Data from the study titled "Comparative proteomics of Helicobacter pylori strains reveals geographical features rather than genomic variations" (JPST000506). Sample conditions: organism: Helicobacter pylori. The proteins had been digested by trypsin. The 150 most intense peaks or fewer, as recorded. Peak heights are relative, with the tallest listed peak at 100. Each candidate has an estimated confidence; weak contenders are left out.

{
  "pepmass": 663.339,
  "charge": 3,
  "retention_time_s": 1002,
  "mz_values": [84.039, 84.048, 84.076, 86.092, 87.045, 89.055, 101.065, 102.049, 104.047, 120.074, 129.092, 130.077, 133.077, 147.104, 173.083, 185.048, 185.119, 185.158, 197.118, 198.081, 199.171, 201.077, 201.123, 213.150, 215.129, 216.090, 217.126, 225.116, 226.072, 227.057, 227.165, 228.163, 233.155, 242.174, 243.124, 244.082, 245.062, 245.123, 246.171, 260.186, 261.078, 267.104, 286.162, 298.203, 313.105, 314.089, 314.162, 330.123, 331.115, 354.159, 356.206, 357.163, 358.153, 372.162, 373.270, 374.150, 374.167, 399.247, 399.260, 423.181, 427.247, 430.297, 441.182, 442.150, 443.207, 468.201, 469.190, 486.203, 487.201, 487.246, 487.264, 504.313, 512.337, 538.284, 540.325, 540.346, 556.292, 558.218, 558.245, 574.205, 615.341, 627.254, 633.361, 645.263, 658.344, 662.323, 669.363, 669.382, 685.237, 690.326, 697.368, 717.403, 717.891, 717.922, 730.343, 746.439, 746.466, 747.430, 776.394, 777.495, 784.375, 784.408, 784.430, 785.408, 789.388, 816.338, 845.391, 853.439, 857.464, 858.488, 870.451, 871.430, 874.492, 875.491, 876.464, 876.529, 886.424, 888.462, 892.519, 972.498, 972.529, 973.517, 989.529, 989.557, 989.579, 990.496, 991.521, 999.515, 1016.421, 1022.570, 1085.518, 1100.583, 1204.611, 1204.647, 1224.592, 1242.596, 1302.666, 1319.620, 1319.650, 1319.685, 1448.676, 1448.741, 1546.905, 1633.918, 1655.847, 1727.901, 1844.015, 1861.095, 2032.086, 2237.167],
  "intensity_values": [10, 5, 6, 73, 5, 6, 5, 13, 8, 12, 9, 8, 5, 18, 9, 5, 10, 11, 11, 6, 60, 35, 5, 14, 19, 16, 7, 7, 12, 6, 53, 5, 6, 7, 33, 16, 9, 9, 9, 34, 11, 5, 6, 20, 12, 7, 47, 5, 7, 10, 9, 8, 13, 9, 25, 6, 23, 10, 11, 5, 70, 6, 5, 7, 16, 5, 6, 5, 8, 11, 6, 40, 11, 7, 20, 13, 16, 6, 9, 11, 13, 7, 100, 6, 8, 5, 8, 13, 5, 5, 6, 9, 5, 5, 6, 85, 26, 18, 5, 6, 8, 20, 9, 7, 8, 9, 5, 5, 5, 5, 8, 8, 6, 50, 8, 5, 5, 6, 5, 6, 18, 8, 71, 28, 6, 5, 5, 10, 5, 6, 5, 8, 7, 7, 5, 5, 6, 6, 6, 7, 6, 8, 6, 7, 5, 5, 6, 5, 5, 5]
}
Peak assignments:
504.31  y4
633.36  y5 +E
746.44  y6 +I
875.49  y7 +E
989.53  y8 +N
1204.61  y10 +SQ
1319.65  y11 +D
1448.68  y12 +E
427.25  b4
540.35  b5 +I
669.38  b6 +E
784.41  b7 +D
871.43  b8 +S
999.52  b9 +Q
1242.60  b11 +NE
615.34  y5-H2O
857.46  y7-H2O
972.50  y8-NH3
1100.58  y9-NH3
853.44  b8-H2O
1224.59  b11-H2O
399.26  a4
487.20  int EIED
785.41  b7 iso1
Proposed sequence: ILAEIEDSQNEIEMLLK
Conf.: very high
Not ruled out: n/a
Modifications: none | Formula: C86H146N20O31S | Backbone bonds with an ion: 10 of 16 | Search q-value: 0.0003 | Measured neutral mass: 1986.995 Da